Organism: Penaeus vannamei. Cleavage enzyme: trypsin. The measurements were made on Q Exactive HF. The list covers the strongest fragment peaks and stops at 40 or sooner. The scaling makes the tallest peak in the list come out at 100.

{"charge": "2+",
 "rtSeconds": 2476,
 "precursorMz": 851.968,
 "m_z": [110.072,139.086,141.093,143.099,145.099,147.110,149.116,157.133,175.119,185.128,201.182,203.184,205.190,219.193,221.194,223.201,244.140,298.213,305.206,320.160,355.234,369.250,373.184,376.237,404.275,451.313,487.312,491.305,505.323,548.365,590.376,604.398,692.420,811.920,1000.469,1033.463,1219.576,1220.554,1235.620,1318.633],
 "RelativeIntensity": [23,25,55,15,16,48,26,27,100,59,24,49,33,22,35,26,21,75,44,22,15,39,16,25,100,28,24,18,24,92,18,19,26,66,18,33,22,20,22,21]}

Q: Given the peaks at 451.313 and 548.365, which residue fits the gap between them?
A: The gap equals 97.052 and corresponds to proline (P), which has a residue mass of 97.053.

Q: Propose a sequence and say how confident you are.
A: {"AILAVGGWNEGSPK[+304.2054]": "very strong"}

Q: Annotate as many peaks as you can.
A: 157.133 a_2, 185.128 b_2, 298.213 b_3, 369.250 b_4, 451.313 y_1, 548.365 y_2, 692.420 y_4, 1235.620 y_9

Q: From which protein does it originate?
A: Chitinase (C7M84_014271, A0A423STZ3), residues 128 to 141; the same sequence is also encoded elsewhere (other genes: 3).